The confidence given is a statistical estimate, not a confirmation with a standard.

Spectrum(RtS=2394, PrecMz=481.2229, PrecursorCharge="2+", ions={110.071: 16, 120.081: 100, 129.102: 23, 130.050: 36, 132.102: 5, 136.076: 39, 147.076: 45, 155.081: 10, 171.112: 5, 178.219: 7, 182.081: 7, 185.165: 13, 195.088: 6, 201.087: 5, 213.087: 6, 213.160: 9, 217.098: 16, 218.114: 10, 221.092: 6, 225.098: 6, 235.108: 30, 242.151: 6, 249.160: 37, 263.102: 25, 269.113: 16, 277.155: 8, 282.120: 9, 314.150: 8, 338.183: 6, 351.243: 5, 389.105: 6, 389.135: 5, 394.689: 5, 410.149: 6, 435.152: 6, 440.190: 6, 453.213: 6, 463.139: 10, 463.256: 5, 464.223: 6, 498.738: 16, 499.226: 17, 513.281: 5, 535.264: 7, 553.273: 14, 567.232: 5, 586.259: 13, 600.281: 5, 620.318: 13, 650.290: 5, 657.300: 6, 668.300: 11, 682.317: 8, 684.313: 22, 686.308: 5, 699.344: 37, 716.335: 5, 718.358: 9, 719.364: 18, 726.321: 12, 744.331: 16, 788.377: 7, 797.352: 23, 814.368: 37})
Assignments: {"147.076": "y1 +Q", "218.114": "y2 +A", "499.226": "y5 +HGS", "586.259": "y6 +S", "699.344": "y7 +L", "814.368": "y8 +D", "263.102": "b2 +FD", "600.281": "b5 +LSH", "657.300": "b6 +G", "744.331": "b7 +S", "130.050": "y1-NH3", "201.087": "y2-NH3", "682.317": "y7-NH3", "726.321": "b7-H2O", "797.352": "b8-H2O", "235.108": "a2", "716.335": "a7", "195.088": "internal HG", "225.098": "internal SH", "282.120": "internal SHG", "338.183": "internal LSH", "110.071": "Imm-H", "120.081": "Imm-F"}
Leading candidate: FDLSHGSAQ
Posterior probability: 99%
PTMs: none | Theoretical neutral mass: 960.4301 Da | Error: +1.2 ppm | Bond coverage: 8 of 8 | Residues the ladder does not order: none

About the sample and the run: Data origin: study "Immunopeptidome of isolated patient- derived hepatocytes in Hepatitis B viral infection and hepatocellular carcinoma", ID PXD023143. The origin of the sample is Homo sapiens. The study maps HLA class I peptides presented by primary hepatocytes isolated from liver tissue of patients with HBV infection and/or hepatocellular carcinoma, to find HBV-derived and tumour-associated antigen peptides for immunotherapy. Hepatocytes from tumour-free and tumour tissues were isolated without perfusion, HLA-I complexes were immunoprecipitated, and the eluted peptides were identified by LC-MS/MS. Sample conditions: extract: HLA-I bound peptides (immunoprecipitation). The analysis was done without digesting the sample with a protease. The instrument in this experiment was Orbitrap Fusion Lumos; ions were fragmented by HCD.